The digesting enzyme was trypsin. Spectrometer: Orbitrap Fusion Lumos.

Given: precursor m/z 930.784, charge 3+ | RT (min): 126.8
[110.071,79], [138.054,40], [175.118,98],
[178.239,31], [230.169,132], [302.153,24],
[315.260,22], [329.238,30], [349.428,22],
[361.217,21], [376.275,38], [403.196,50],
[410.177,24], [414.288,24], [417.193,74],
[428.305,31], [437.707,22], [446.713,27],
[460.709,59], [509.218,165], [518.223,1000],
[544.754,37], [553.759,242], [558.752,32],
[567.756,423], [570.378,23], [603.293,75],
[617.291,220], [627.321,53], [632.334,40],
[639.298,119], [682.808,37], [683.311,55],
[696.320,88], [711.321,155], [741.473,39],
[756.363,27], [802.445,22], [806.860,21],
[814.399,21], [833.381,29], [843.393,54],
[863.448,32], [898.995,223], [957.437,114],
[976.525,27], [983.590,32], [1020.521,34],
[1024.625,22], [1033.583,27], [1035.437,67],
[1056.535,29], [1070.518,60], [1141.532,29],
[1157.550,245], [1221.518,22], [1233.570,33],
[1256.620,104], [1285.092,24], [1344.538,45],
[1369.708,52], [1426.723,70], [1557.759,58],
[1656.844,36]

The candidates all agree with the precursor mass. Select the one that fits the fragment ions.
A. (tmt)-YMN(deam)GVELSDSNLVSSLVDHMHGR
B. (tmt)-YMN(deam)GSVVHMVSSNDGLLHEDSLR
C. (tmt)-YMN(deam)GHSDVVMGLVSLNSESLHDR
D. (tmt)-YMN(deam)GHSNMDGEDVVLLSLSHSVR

The answer is (tmt)-YMN(deam)GHSDVVMGLVSLNSESLHDR, option C. Matched fragment ions of the b and y series: 3 for A, 4 for B, 24 for C and 7 for D.

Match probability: 95%
Assignments:
Imm-H: 110.071
y1: 175.118
tag ion: 230.169
int MGL: 302.153
y3-NH3: 410.177
b5²⁺: 417.193
b6²⁺: 460.709
b7-H2O²⁺: 509.218
b7²⁺: 518.223
b8-H2O²⁺: 558.752
b8²⁺: 567.756
b9²⁺: 617.291
y5: 627.321
b3: 639.298
b10²⁺: 682.808
b10²⁺ iso1: 683.311
b4: 696.320
b11²⁺: 711.321
y6: 756.363
b5: 833.381
y7: 843.393
y8: 957.437
b7: 1035.437
y9: 1070.518
y10: 1157.550
b9: 1233.570
y11: 1256.620
y12: 1369.708
y13: 1426.723
y14: 1557.759
y15: 1656.844